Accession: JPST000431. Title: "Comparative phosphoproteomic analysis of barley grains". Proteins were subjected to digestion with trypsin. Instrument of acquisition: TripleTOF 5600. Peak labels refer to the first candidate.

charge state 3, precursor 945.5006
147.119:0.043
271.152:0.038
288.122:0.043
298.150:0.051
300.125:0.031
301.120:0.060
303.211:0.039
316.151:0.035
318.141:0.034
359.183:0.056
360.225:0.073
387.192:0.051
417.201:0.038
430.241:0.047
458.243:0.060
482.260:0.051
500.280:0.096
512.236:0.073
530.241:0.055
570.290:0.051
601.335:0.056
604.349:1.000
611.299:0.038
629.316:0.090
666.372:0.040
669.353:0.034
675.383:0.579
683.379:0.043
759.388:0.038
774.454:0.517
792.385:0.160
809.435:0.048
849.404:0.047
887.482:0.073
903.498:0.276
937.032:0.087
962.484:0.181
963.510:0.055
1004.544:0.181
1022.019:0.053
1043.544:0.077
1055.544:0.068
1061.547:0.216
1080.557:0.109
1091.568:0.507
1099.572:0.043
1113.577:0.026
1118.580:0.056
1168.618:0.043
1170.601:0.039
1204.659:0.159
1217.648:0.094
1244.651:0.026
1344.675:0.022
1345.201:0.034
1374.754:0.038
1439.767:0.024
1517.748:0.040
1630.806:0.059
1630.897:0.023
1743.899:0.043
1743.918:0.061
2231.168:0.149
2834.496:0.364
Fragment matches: 604.349 y6, 675.383 y7, 774.454 y8, 1091.568 y11, 2834.496 precursor, 903.498 y9, 1061.547 b10, 962.484 b9, 1004.544 y10, 792.385 b7, 1204.659 y12, 2231.168 b22, 500.280 b5, 1217.648 b12, 629.316 b6, 1043.544 b10-H2O, 360.225 y4, 887.482 y18^2, 1743.918 b17, 458.243 internal PFGGV, 1118.580 b11, 387.192 b4, 482.260 b5-H2O, 809.435 y16^2, 849.404 b8, 288.122 internal SEA, 1517.748 b15, 417.201 internal STEV, 611.299 b6-H2O, 1374.754 y14, 316.151 b3
Proposed peptide: VSEALEYGLVGVNEGLISTEVAPFGGVK (0.70) / VSEALEYGLVGVNEGIISTEVAPFGGVK (0.30)